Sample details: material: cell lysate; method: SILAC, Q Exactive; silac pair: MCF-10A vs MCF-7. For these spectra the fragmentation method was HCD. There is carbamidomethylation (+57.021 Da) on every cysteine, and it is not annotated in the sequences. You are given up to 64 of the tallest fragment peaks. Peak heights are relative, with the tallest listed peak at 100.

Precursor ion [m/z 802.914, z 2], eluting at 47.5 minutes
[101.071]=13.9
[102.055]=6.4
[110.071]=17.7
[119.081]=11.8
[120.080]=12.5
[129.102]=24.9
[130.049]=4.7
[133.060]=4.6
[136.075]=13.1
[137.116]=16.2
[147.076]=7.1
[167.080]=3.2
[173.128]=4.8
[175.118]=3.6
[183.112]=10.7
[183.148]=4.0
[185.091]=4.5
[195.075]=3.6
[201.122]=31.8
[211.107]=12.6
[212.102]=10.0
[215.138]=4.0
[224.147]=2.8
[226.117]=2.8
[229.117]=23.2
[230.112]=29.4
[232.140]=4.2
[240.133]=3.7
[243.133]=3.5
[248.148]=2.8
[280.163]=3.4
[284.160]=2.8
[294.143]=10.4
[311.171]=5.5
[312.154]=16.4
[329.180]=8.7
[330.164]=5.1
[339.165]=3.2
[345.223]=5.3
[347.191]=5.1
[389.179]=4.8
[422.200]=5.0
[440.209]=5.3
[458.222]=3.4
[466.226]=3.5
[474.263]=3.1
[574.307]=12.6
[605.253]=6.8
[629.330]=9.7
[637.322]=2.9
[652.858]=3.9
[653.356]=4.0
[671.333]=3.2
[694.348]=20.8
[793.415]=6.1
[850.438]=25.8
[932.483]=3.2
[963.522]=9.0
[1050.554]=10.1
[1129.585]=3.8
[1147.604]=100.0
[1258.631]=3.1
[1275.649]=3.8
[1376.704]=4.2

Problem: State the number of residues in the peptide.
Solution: A total of 15 residues.

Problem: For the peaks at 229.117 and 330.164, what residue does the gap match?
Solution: The peaks are 101.047 apart, matching threonine (T) with residue mass 101.048.

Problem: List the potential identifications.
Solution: {"EVTQPSLGVGYELGR": "99%"}

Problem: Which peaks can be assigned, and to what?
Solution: 1147.604: y11 | 201.122: a2 | 230.112: internal-TQ | 850.438: y8 | 229.117: b2 | 694.348: y6 | 312.154: b3-H2O | 101.071: immonium Q | 136.075: immonium Y | 211.107: b2-H2O | 574.307: y11(2+) | 1050.554: y10 | 212.102: internal-TQ-H2O | 629.330: y12-H2O(2+) | 963.522: y9 | 329.180: internal-VTQ | 102.055: a1 | 793.415: y7 | 311.171: internal-VTQ-H2O | 440.209: b4-H2O | 345.223: y3 | 330.164: b3 | 185.091: internal-PS | 1376.704: y13 | 232.140: y2 | 215.138: internal-EL-CO | 1129.585: y11-H2O | 175.118: y1 | 243.133: internal-EL | 458.222: b4 | 167.080: internal-PS-H2O | 474.263: y4 | 1258.631: y12-NH3 | 637.322: y5 | 226.117: internal-QP

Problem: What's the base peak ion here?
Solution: The peak at m/z 1147.604 is y11: the last 11 residues (PSLGVGYELGR), charge 1+.